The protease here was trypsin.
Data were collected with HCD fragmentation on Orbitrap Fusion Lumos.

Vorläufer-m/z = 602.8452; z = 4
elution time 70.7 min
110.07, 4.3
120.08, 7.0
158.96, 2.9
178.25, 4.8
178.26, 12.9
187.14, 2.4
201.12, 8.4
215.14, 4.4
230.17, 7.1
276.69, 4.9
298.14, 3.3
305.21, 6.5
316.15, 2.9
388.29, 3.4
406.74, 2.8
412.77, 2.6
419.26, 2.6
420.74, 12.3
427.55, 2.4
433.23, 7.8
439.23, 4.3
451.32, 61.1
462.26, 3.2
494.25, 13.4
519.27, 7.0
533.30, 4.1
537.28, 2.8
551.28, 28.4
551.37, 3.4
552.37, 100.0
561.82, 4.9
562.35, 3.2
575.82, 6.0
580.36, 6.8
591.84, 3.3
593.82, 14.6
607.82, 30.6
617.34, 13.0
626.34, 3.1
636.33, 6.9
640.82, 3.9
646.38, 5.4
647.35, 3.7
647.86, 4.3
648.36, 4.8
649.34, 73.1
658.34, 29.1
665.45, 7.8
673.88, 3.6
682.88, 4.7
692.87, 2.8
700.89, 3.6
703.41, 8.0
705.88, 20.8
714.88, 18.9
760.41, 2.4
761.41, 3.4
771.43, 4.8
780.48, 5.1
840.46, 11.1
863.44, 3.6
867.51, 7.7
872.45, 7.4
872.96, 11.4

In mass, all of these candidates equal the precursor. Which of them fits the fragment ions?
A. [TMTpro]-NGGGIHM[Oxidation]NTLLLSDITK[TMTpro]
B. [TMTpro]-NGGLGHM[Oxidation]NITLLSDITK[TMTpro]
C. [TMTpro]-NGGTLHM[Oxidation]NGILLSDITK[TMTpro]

B. Tally of matched b and y ions: 17 for A, 19 for B and 12 for C.

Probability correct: 0.99
Fragment ions:
- y2+, 552.37
- b10-H2O++, 649.34
- y1+, 451.32
- b9++, 607.82
- b10++, 658.34
- b8++, 551.28
- b11-H2O++, 705.88
- b11++, 714.88
- b7++, 494.25
- b6++, 420.74
- b14++ isotope, 872.96
- b6+, 840.46
- int LS, 201.12
- b5+, 703.41
- y3+, 665.45
- y5+, 867.51
- b14++, 872.45
- tag ion, 305.21
- b4+, 646.38
- y4+, 780.48
- y2++, 276.69
- b12++, 771.43
- int IT, 215.14
- immonium H, 110.07
- b3+, 533.30
- b14-H2O++, 863.44
- int LSD-H2O, 298.14
- int LSD, 316.15
- b1+, 419.26
- int IT-CO, 187.14